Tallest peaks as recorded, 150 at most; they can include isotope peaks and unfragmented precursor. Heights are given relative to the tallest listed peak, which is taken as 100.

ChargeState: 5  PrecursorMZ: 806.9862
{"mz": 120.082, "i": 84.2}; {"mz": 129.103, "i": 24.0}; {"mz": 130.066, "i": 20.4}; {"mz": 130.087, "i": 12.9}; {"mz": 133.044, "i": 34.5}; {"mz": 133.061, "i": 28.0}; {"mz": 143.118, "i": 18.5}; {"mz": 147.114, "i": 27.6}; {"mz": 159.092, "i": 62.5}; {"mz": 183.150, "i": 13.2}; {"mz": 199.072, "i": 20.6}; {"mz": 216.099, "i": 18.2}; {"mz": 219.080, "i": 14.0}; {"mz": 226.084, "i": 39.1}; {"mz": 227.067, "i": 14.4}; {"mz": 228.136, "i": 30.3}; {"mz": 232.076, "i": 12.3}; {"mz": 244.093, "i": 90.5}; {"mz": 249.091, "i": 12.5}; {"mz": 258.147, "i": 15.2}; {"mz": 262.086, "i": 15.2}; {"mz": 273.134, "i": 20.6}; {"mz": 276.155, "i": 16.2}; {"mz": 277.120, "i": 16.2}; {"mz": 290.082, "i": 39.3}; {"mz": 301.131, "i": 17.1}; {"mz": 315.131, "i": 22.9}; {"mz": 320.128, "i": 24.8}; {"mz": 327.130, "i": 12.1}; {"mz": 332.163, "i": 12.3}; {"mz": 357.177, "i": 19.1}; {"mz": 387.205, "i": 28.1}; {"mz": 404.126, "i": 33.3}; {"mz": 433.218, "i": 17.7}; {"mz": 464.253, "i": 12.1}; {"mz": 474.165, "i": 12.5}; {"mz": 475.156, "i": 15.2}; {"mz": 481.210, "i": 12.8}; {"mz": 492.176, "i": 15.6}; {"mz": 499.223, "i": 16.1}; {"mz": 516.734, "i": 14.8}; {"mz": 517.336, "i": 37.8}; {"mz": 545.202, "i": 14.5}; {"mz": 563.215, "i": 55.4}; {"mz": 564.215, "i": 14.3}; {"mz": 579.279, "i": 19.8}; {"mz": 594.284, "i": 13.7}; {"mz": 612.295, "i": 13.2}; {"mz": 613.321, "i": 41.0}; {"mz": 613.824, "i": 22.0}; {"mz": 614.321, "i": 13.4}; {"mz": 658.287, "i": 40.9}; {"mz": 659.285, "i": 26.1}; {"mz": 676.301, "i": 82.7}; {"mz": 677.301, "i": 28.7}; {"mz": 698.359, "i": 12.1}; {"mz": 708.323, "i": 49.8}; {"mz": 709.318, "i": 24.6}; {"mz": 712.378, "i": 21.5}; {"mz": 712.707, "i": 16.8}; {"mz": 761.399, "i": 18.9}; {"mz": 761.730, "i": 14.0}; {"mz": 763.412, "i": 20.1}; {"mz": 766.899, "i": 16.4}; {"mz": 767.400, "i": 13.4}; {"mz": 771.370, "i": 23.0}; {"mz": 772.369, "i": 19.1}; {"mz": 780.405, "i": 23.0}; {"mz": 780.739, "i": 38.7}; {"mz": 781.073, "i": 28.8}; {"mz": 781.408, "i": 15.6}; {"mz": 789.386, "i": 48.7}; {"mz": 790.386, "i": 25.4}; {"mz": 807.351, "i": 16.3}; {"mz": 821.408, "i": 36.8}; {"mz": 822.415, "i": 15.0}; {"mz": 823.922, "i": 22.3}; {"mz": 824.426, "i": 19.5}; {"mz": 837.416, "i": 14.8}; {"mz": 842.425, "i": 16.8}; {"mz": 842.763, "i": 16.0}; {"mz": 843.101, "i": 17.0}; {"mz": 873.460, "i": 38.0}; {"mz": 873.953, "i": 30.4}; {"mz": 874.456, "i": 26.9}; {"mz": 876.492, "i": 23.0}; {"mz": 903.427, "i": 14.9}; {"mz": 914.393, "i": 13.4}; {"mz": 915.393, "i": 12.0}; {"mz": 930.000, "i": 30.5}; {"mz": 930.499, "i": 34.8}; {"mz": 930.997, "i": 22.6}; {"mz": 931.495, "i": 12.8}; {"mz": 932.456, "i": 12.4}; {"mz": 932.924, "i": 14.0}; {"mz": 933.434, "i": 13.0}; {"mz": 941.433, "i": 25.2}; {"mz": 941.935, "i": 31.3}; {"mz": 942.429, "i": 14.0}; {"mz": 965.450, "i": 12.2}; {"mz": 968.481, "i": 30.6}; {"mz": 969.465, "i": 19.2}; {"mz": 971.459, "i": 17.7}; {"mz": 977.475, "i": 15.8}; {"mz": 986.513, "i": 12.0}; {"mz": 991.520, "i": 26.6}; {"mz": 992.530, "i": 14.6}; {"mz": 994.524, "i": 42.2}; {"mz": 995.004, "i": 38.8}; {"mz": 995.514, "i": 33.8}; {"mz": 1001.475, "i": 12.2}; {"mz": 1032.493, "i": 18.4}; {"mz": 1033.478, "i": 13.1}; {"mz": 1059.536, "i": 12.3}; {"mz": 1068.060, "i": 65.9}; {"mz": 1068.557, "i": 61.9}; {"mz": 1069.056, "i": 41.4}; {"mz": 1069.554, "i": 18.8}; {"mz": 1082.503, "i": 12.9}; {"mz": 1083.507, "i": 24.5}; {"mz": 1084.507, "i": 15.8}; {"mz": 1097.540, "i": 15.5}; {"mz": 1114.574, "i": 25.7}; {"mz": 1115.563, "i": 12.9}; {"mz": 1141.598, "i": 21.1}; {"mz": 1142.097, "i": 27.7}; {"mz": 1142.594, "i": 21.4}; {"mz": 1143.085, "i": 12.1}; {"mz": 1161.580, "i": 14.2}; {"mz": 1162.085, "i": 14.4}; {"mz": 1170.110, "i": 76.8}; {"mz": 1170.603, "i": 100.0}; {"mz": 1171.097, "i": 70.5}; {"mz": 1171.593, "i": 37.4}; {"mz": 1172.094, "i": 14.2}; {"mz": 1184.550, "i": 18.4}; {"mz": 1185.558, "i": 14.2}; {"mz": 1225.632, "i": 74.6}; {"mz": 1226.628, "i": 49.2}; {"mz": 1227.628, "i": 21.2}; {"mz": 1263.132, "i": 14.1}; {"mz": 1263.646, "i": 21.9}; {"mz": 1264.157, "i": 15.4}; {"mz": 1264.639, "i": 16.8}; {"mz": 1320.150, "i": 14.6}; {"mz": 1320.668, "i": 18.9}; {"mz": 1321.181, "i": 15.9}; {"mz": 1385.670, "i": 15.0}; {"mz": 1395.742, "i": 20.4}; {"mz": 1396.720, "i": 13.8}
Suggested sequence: DQTM(ox)ALINEAC(cam)ENWGFFEIVNHGLPHDLMDKIEK
Probability: 0.99
Mods: oxidation on M4 and carbamidomethylation on C11; Error: +6.1 ppm; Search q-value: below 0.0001; Observed mass: 4029.895 Da; Residues the ladder does not order: D1-Q2, T3-M4, E9-E12, G23-L24, P25-H26, M29-D30, K31-I32
Annotation:
m/z 120.082: immonium F
m/z 129.103: y1-H2O
m/z 130.066: y2-NH3++
m/z 130.087: y1-NH3
m/z 133.044: immonium C(cam)
m/z 147.114: y1
m/z 159.092: immonium W
m/z 216.099: a2
m/z 219.080: int(M(ox)A)
m/z 226.084: b2-H2O
m/z 227.067: b2-NH3
m/z 228.136: int(IN)
m/z 232.076: int(AC(cam))
m/z 244.093: b2
m/z 249.091: int(TM(ox))
m/z 258.147: y2-H2O
m/z 262.086: int(C(cam)E-CO)
m/z 273.134: int(NW-CO)
m/z 276.155: y2
m/z 277.120: int(FE)
m/z 290.082: int(C(cam)E)
m/z 301.131: int(NW)
m/z 315.131: int(NEA)
m/z 320.128: int(TM(ox)A)
m/z 327.130: b3-H2O
m/z 332.163: int(M(ox)AL)
m/z 357.177: int(INE)
m/z 404.126: int(C(cam)EN)
m/z 474.165: b4-H2O
m/z 475.156: b4-NH3
m/z 481.210: int(GFFE)
m/z 492.176: b4
m/z 517.336: y4
m/z 545.202: b5-H2O
m/z 563.215: b5
m/z 564.215: b5 isotope
m/z 613.321: y10++
m/z 613.824: y10++ isotope
m/z 614.321: y10++ 2nd isotope
m/z 658.287: b6-H2O
m/z 659.285: b6-H2O isotope
m/z 676.301: b6
m/z 677.301: b6 isotope
m/z 712.378: y18+++
m/z 712.707: y18+++ isotope
m/z 761.399: y19+++
m/z 761.730: y19+++ isotope
m/z 763.412: y6
m/z 766.899: y13++
m/z 767.400: y13++ isotope
m/z 771.370: b7-H2O
m/z 772.369: b7-H2O isotope
m/z 780.405: y20+++
m/z 780.739: y20+++ isotope
m/z 781.073: y20+++ 2nd isotope
m/z 781.408: y20+++ 3rd isotope
m/z 789.386: b7
m/z 790.386: b7 isotope
m/z 823.922: y14++
m/z 824.426: y14++ isotope
m/z 842.425: y21+++
m/z 842.763: y21+++ isotope
m/z 843.101: y21+++ 2nd isotope
m/z 873.460: y15++
m/z 876.492: y7
m/z 903.427: b8
m/z 930.000: y16++
m/z 930.499: y16++ isotope
m/z 930.997: y16++ 2nd isotope
m/z 931.495: y16++ 3rd isotope
m/z 968.481: b9-CH4SO
m/z 991.520: y8
m/z 992.530: y8 isotope
m/z 994.524: y17++
m/z 1059.536: y18-NH3++
m/z 1068.060: y18++
m/z 1068.557: y18++ isotope
m/z 1069.056: y18++ 2nd isotope
m/z 1069.554: y18++ 3rd isotope
m/z 1141.598: y19++
m/z 1142.097: y19++ isotope
m/z 1142.594: y19++ 2nd isotope
m/z 1161.580: y20-NH3++
m/z 1162.085: y20-NH3++ isotope
m/z 1170.110: y20++
m/z 1170.603: y20++ isotope
m/z 1171.097: y20++ 2nd isotope
m/z 1171.593: y20++ 3rd isotope
m/z 1225.632: y10
m/z 1226.628: y10 isotope
m/z 1227.628: y10 2nd isotope
m/z 1263.132: y21++
m/z 1320.150: y22++
m/z 1395.742: y12

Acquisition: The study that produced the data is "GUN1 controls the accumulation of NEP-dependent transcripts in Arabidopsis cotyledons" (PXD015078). Sample source (organism): Arabidopsis thaliana. Conditions of this sample: strain: Col-0; genotype: wild type; material: seedlings (cotyledons); treatment: none (no lincomycin); time: 6 days after sowing; extract: soluble protein fraction. Digestion enzyme: trypsin. Instrument for these spectra: Q Exactive.